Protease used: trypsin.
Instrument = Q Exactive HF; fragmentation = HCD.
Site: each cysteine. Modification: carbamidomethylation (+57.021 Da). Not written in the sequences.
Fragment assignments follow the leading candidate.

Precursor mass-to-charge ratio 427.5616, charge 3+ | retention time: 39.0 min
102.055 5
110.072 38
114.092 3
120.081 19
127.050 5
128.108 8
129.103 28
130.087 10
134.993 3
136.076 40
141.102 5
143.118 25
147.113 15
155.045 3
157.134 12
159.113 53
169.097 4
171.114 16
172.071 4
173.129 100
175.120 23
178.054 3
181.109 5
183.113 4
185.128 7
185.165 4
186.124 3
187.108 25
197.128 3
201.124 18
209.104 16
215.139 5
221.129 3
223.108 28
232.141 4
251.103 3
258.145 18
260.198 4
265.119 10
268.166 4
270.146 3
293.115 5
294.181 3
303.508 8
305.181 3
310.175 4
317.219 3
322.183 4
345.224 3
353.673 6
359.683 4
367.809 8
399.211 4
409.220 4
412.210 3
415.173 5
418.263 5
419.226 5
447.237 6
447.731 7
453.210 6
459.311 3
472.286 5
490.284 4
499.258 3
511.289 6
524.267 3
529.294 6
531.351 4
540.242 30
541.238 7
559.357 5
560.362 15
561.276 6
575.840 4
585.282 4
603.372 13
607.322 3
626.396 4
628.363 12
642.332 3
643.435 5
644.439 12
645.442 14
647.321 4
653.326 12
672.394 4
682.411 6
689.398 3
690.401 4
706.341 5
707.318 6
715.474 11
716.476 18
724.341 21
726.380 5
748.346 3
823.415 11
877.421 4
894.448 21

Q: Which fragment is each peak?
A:
- y1 +K, 147.113
- y2 +Y, 310.175
- y3 +H, 447.237
- y4 +N, 561.276
- y5 +Y, 724.341
- y6 +V, 823.415
- y6 2+, 412.210
- y7 +A, 894.448
- y7 2+, 447.731
- b2 +SL, 201.124
- y1-H2O, 129.103
- y1-NH3, 130.087
- y5-NH3, 707.318
- y7-NH3, 877.421
- b2-H2O, 183.113
- b3-H2O, 270.146
- a2, 173.129
- internal-SVA, 258.145
- internal-YNH, 415.173
- imm. H, 110.072
- imm. Y, 136.076

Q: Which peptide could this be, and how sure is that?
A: SLSVAVYNHYK (99%)

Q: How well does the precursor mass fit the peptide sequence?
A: Computed m/z 427.5593, giving +5.4 ppm error.

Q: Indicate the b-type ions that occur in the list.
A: b2.